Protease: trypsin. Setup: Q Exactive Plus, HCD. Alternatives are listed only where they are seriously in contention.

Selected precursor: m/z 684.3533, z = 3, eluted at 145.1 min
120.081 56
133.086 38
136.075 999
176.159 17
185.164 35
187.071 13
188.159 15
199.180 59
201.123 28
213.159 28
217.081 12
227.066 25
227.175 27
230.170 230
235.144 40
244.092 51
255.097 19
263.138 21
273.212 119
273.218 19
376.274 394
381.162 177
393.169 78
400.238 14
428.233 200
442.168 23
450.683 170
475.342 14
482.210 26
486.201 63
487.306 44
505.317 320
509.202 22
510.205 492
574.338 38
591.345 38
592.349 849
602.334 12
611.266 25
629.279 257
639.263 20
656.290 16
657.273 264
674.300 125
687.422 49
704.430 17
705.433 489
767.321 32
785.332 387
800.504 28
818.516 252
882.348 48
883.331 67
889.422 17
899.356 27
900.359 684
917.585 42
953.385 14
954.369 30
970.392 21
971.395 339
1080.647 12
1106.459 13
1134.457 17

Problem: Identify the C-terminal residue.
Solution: That is lysine (K).

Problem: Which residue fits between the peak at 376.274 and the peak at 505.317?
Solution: Peak-to-peak difference 129.043; matches glutamate (E), residue mass 129.043.

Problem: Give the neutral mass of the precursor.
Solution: The calculation (m/z − 1.00728) × 3 returns 2050.038 Da.

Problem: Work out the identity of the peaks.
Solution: 376.27 [y1], 505.32 [y2], 592.35 [y3], 705.43 [y4], 818.52 [y5], 917.59 [y6], 1080.65 [y7], 381.16 [b1], 510.21 [b2], 657.27 [b3], 785.33 [b4], 900.36 [b5], 971.40 [b6], 1134.46 [b7], 487.31 [y2-H2O], 574.34 [y3-H2O], 687.42 [y4-H2O], 800.50 [y5-H2O], 639.26 [b3-H2O], 767.32 [b4-H2O], 882.35 [b5-H2O], 883.33 [b5-NH3], 953.39 [b6-H2O], 954.37 [b6-NH3], 482.21 [a2], 629.28 [a3], 1106.46 [a7], 185.16 [internal VL-CO], 187.07 [internal DA], 199.18 [internal LL-CO], 201.12 [internal LS], 213.16 [internal VL], 217.08 [internal SE], 227.18 [internal LL], 235.14 [internal YV-CO], 244.09 [internal QD], 263.14 [internal YV], 120.08 [Imm-F], 136.08 [Imm-Y], 230.17 [whole tag]

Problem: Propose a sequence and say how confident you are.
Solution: (tmt)-C(triox)EFQDAYVLLSEK(tmt)
Probability correct: 0.90
Also possible: none in contention

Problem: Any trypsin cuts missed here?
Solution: Count: 0.

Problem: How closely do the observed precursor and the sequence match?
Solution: Since the calculated m/z is 684.3518, the error works out to +2.2 ppm.